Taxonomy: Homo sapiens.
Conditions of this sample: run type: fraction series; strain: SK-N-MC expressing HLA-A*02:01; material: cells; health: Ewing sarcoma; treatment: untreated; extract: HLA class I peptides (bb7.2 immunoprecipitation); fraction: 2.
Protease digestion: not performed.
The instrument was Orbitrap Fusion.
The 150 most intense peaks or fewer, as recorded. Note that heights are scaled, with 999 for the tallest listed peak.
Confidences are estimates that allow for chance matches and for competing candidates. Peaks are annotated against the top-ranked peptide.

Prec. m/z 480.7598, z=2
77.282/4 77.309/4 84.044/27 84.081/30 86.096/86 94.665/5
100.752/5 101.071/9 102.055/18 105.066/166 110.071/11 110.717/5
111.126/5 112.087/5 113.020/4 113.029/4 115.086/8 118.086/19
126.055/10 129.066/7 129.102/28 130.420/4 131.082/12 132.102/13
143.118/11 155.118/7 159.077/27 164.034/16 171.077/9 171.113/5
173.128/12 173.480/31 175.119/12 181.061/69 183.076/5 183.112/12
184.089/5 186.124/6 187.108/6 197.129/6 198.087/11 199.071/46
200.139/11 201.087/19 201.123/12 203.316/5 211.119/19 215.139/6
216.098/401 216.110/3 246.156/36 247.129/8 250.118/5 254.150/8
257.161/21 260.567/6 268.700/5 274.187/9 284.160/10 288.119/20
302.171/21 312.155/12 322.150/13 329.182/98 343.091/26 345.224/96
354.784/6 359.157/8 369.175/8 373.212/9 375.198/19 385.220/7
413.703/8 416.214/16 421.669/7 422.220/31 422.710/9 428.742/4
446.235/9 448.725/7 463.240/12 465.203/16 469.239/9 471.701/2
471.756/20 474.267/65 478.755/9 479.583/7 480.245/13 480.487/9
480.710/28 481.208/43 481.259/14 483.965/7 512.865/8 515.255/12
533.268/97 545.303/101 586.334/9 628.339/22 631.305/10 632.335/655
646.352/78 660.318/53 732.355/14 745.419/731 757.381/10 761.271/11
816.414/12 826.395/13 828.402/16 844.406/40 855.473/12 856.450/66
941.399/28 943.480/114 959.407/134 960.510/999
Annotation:
118.086	y1
274.187	y2
345.224	y3
474.267	y4
545.303	y5
632.335	y6
745.419	y7
373.212	y7(2+)
216.098	b2
329.182	b3
416.214	b4
422.220	b8(2+)
257.161	y2-NH3
855.473	y8-H2O
856.450	y8-NH3
198.087	b2-H2O
199.071	b2-NH3
312.155	b3-NH3
469.239	b5-H2O
413.703	b8-NH3(2+)
471.756	prec-H2O(2+)
960.510	prec
131.082	int SA-CO
159.077	int SA
173.128	int IS-CO
183.076	int AE-H2O
183.112	int IS-H2O
201.087	int AE
201.123	int IS
288.119	int SAE
359.157	int SAEA
84.044	immonium E-H2O
86.096	immonium L/I
101.071	immonium Q
102.055	immonium E
112.087	immonium R-NH3
Rank 1: SQISAEARV
Certainty: 99%
Runners-up: nothing close
Monoisotopic mass: 959.5036 Da
Mass error: +1.5 ppm
Intensity explained: 70%
Cleavages seen: 7 of 8
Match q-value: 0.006
Protein match: Girdin (CCDC88A, Q3V6T2)
Protein positions: 574-582
Taxon: Homo sapiens